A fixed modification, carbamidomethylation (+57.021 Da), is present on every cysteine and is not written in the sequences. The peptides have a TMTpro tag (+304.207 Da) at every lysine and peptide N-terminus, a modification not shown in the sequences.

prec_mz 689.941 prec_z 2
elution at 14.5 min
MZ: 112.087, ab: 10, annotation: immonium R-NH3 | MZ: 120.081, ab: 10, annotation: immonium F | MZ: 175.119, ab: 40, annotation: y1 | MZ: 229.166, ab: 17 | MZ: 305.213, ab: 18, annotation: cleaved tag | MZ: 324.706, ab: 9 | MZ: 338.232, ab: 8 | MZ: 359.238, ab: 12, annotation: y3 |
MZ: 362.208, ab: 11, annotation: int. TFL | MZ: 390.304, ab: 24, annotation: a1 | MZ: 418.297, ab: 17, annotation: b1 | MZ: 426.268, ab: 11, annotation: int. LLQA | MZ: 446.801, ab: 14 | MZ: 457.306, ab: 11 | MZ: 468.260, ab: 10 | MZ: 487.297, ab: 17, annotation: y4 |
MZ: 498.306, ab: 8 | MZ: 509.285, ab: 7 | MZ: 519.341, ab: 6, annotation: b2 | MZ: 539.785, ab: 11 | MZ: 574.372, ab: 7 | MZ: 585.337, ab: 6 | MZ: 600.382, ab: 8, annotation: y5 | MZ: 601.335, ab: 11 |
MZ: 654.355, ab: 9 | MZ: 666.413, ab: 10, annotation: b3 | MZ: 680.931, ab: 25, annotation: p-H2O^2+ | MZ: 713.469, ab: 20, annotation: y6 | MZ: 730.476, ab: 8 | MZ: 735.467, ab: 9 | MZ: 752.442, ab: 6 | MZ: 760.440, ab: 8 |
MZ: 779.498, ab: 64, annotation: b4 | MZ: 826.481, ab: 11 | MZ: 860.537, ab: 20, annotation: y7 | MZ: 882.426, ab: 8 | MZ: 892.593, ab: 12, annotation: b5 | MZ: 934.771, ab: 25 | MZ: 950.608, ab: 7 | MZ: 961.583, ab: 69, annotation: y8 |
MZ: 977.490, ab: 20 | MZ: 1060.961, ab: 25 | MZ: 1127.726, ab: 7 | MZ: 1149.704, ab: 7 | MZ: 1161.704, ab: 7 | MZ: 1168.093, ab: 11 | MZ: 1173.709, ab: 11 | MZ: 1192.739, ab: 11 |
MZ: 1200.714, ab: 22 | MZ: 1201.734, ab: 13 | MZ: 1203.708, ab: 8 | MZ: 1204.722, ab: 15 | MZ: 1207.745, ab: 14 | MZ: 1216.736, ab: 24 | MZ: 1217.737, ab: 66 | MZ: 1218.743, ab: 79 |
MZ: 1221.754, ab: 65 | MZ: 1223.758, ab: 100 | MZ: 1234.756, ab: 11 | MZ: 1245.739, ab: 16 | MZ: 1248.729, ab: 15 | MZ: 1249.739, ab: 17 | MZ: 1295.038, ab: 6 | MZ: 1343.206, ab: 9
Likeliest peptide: ITFLLQAIR (confidence 0.99)
PTMs: only the fixed ones | Backbone bonds with an ion: 7 of 8 | Protein: Importin-5 (IPO5, O00410) | Protein positions: 42-50 | Species: Homo sapiens | Observed mass: 1377.867 Da | Order not fixed by the main ion series: A7-I8

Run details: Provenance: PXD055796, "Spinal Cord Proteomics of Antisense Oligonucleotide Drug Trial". Organism: Homo sapiens. Conditions of this sample: run type: fraction series; material: spinal cord tissue; extract: high-pH reversed-phase peptide fraction; fraction: 62. Digested with trypsin. For these measurements the instrument was Orbitrap Astral and fragmentation was done by HCD.